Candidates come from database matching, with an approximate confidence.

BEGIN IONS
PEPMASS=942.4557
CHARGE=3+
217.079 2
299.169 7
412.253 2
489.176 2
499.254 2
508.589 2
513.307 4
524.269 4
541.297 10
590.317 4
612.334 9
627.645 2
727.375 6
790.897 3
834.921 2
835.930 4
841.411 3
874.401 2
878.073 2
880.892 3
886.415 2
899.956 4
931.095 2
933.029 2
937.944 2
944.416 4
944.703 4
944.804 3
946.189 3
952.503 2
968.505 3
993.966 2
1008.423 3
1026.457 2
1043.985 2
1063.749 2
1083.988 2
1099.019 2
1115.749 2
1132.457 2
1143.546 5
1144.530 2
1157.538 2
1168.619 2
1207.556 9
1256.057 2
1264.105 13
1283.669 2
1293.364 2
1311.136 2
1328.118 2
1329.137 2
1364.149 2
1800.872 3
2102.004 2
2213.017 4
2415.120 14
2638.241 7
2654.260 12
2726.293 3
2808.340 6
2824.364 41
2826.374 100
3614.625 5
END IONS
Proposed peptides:
1. VAQLEAQC(cam)QEPC(cam)KDTVQIHD(cam)ITGK (55%)
2. VAQLEAQC(cam)QEPC(cam)KDTVQIH(cam)DITGK (10%)
3. VAQLEAQC(cam)QEPC(cam)KDTVQIHDITGK(cam) (5%)
Too few site-determining ions to place the modification firmly.
Ions assigned for the first candidate:
m/z 299.17: b3
m/z 412.25: b4
m/z 489.18: int EAQC(cam)
m/z 524.27: b5-NH3
m/z 541.30: b5
m/z 590.32: y5
m/z 612.33: b6
m/z 727.38: y6
m/z 834.92: y14(2+)
m/z 968.51: y8
m/z 1099.02: y18-NH3(2+)
m/z 1157.54: b10
m/z 1168.62: y10
m/z 1207.56: y20(2+)
m/z 1264.11: y21(2+)
m/z 1283.67: y11
m/z 1328.12: y22(2+)
m/z 2638.24: y22-NH3
m/z 2726.29: y23

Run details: Material from Homo sapiens was analysed. Protease for the digest: trypsin. The instrument was timsTOF Pro. Peaks come from MaxQuant's processed lists, in which most multiply charged fragments are given as 1+.